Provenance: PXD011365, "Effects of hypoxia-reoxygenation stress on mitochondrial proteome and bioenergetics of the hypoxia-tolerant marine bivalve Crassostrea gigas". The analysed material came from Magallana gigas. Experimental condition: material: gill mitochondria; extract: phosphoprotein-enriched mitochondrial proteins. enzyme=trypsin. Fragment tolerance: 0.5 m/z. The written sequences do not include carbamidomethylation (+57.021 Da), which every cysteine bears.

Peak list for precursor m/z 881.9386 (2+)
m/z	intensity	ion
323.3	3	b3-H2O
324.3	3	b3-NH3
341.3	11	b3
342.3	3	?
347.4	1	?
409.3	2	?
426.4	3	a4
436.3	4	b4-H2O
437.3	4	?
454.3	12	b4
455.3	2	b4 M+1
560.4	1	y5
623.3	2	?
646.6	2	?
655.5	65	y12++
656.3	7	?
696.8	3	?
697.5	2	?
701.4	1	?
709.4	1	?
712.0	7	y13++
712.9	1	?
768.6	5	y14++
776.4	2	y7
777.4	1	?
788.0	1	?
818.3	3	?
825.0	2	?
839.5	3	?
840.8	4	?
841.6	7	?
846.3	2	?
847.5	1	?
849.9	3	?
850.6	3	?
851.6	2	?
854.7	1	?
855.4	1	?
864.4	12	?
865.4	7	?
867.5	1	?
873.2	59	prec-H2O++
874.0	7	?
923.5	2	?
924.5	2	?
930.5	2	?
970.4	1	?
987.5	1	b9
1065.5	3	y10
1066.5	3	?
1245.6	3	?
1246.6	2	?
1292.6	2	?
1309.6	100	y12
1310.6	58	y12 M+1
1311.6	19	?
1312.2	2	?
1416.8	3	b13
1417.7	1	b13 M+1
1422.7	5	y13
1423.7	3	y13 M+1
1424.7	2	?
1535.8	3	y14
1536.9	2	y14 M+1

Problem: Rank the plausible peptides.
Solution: QVLIPM(+15.99)GMTSENVAEK (confidence 85%); alternatively QVLIPMGM(+15.99)TSENVAEK (confidence 15%)

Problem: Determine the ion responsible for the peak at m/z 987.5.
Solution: mz=987.5; ion=b9; description=the first 9 residues (QVLIPMGMT), charge 1+

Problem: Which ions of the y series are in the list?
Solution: y5, y7, y10, y12, y13 and y14.

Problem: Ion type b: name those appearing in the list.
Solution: b3, b4, b9 and b13.

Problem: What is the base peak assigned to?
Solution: The peak at m/z 1309.6 belongs to y12, i.e. the last 12 residues (PMGMTSENVAEK), charge 1+.